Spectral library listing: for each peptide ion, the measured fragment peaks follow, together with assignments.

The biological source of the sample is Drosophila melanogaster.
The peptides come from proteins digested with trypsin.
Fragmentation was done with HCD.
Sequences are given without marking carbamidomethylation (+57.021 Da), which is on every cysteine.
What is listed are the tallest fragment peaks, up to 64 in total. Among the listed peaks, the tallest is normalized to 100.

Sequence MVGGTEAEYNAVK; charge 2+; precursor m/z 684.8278
Mz = 104.05 h = 20 ann = Imm-M
Mz = 110.07 h = 8
Mz = 129.10 h = 9 ann = y1-H2O
Mz = 130.09 h = 5 ann = y1-NH3
Mz = 136.08 h = 4 ann = Imm-Y
Mz = 142.12 h = 3
Mz = 147.11 h = 9 ann = y1
Mz = 158.10 h = 30
Mz = 175.12 h = 25
Mz = 177.10 h = 3
Mz = 187.14 h = 8
Mz = 203.12 h = 100 ann = a2
Mz = 210.05 h = 10
Mz = 210.06 h = 7
Mz = 215.14 h = 5
Mz = 216.10 h = 3 ann = int. GGT
Mz = 231.12 h = 20 ann = b2
Mz = 239.11 h = 4
Mz = 246.18 h = 3 ann = y2
Mz = 276.17 h = 3
Mz = 288.14 h = 5 ann = b3
Mz = 290.16 h = 5
Mz = 303.39 h = 3
Mz = 308.17 h = 17
Mz = 313.19 h = 4
Mz = 317.22 h = 4 ann = y3
Mz = 327.13 h = 3
Mz = 349.15 h = 3 ann = int. YNA
Mz = 377.21 h = 4
Mz = 398.17 h = 3
Mz = 409.22 h = 11
Mz = 431.26 h = 7 ann = y4
Mz = 479.24 h = 3
Mz = 492.26 h = 6
Mz = 497.25 h = 7
Mz = 510.27 h = 4
Mz = 514.27 h = 5
Mz = 594.33 h = 11 ann = y5
Mz = 624.35 h = 4
Mz = 640.35 h = 12
Mz = 649.34 h = 13
Mz = 666.37 h = 12
Mz = 667.26 h = 5
Mz = 667.36 h = 27
Mz = 723.37 h = 10 ann = y6
Mz = 733.37 h = 3
Mz = 734.36 h = 5
Mz = 735.36 h = 9
Mz = 794.41 h = 17 ann = y7
Mz = 847.44 h = 4
Mz = 848.45 h = 4
Mz = 850.45 h = 4
Mz = 851.45 h = 4
Mz = 893.37 h = 4
Mz = 923.45 h = 10 ann = y8
Mz = 1024.50 h = 6 ann = y9
Mz = 1025.52 h = 3
Mz = 1081.52 h = 7 ann = y10
Mz = 1082.54 h = 4
Mz = 1120.53 h = 6 ann = y11-H2O
Mz = 1138.41 h = 3
Mz = 1138.54 h = 50 ann = y11
Mz = 1153.55 h = 8
Mz = 1237.61 h = 4 ann = y12
Match confidence: 99%